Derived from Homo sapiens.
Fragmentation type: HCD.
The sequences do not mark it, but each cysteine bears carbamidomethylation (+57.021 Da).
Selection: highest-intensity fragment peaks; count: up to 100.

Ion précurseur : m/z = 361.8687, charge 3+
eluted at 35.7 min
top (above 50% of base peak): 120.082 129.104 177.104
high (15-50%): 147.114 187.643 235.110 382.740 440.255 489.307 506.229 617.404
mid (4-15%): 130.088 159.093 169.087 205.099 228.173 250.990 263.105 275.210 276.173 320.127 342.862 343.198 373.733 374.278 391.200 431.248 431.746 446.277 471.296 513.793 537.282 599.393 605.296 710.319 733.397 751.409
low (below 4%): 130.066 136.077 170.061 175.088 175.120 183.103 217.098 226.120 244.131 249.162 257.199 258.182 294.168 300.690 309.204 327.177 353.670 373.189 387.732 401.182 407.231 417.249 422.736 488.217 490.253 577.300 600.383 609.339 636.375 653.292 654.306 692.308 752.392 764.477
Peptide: GFDFKDVKK
P(correct): 99%
Also possible: none in contention
Chemical formula: C51H78N12O14
Precursor error: +7.6 ppm
Matched intensity: 86%
Cleavages seen: 8 of 8
From protein: Baculoviral IAP repeat-containing protein 8 (BIRC8, Q96P09)
Location: 122-130
Order taken from the database: none
Peak assignments: y(1) = 147.114; y(2) = 275.210; y(3) = 374.278; y(3)++ = 187.643; y(4) = 489.307; y(5) = 617.404; y(5)++ = 309.204; y(6) = 764.477; y(6)++ = 382.740; y(7)++ = 440.255; y(8)++ = 513.793; y(8)+++ = 342.862; b(2) = 205.099; b(3) = 320.127; b(6) = 710.319; y(1)-H2O = 129.104; y(1)-NH3 = 130.088; y(2)-H2O = 257.199; y(2)-NH3 = 258.182; y(4)-H2O = 471.296; y(5)-H2O = 599.393; y(5)-NH3 = 600.383; y(5)-NH3++ = 300.690; y(6)-H2O++ = 373.733; y(7)-H2O++ = 431.248; b(6)-H2O = 692.308; a(2) = 177.104; internal VK = 228.173; internal FD-CO = 235.110; internal KD = 244.131; internal FD = 263.105; internal FK = 276.173; internal KDV = 343.198; internal DFK = 391.200; internal DFKD = 506.229; immonium F = 120.082